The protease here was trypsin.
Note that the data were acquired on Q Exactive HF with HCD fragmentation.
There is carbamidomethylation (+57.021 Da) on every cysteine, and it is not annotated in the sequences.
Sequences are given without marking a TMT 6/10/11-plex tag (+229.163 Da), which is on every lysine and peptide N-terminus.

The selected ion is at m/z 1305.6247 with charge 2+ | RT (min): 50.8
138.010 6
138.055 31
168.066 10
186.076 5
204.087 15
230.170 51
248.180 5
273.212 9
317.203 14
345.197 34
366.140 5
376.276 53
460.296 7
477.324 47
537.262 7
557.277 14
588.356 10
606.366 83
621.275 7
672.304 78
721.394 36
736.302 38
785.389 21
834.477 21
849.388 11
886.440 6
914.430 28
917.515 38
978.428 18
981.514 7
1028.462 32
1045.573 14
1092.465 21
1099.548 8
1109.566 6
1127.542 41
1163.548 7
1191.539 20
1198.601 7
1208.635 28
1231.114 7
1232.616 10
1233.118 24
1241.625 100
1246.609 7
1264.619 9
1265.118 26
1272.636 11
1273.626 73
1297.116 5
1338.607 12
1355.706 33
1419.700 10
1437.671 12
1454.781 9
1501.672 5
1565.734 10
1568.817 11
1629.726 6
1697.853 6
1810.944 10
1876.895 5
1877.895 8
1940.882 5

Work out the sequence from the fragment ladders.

A neutral mass of 2609.235 Da follows from the precursor at m/z 1305.6247 with charge 2+.

Start at 19.018 (water plus a proton) and follow the y series from the C-terminus:
y1 376.276: +357.258 = K(+229.16)
y2 477.324: +101.048 = T
y3 606.366: +129.042 = E
y4 721.394: +115.028 = D
y5 834.477: +113.083 = L/I
y6 981.514: +147.037 = M(+15.99)
y7 1109.566: +128.052 = Q
y8 1272.636: +163.070 = Y
y9 1419.700: +147.064 = F
From the end of the y ladder to the whole peptide (MH+): 1190.54 = an unresolved gap

b-ion ladder, read starting at the N-terminus, from a single proton (1.007):
b1 345.197: +344.190 = D with the terminal +229.16
b3 621.275: +276.078 = a gap that may be E + M(+15.99) (this step gives no order)
b4 736.302: +115.027 = D
b5 849.388: +113.086 = L/I
b6 978.428: +129.040 = E
b7 1092.465: +114.037 = N
b8 1191.539: +99.074 = V
b9 1338.607: +147.068 = F
b10 1501.672: +163.065 = Y
b11 1629.726: +128.054 = Q

Putting the steps together: D<276.078>DLENVFYQM[+15.9949]LDETK. This is not a full sequence. L = Leu or Ile.

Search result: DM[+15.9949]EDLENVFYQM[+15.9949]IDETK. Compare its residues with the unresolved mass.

M[+15.9949]E weighs 276.078, for the gap of 276.078.
Its calculated mass is 2609.228 Da, and the precursor gives 2609.235.

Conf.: almost certain
Matched peaks: 230.170 -> whole tag, 317.203 -> a1, 345.197 -> b1, 376.276 -> y1, 460.296 -> y2-NH3, 477.324 -> y2, 557.277 -> b3-CH4SO, 588.356 -> y3-H2O, 606.366 -> y3, 621.275 -> b3, 672.304 -> b4-CH4SO, 721.394 -> y4, 736.302 -> b4, 785.389 -> b5-CH4SO, 834.477 -> y5, 849.388 -> b5, 914.430 -> b6-CH4SO, 917.515 -> y6-CH4SO, 978.428 -> b6, 981.514 -> y6, 1045.573 -> y7-CH4SO, 1092.465 -> b7, 1109.566 -> y7, 1127.542 -> b8-CH4SO, 1163.548 -> a8, 1191.539 -> b8, 1208.635 -> y8-CH4SO, 1272.636 -> y8, 1273.626 -> precursor-CH4SO(2+), 1297.116 -> precursor-NH3(2+), 1338.607 -> b9, 1355.706 -> y9-CH4SO, 1419.700 -> y9, 1437.671 -> b10-CH4SO, 1454.781 -> y10-CH4SO, 1501.672 -> b10, 1565.734 -> b11-CH4SO, 1568.817 -> y11-CH4SO, 1629.726 -> b11, 1697.853 -> y12-CH4SO, 1810.944 -> y13-CH4SO, 1940.882 -> b14-CH4SO